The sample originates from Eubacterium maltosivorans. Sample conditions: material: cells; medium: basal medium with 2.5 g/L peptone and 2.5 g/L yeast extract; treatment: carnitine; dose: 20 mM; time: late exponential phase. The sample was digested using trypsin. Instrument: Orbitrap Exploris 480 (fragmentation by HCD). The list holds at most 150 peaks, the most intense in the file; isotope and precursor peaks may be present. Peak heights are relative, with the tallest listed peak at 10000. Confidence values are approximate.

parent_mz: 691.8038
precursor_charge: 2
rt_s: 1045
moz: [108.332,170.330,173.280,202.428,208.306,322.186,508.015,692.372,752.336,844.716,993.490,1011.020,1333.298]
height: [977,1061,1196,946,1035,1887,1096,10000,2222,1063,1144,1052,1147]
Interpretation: EMELQNNSDFR
Confidence: highly likely
Alternatives: none in contention
Modified residues: none
Theoretical neutral mass: 1381.5932 Da
Intensity explained: 21%
Bond coverage: 3 of 10
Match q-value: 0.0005
From protein: UvrD-like helicase C-terminal domain-containing protein (CPZ25_017090, A0A4P9CBG1)
Residues: 604-614
Protein's organism: Eubacterium maltosivorans
Ion assignments: y6+ (752.34), y2+ (322.19), y8+ (993.49)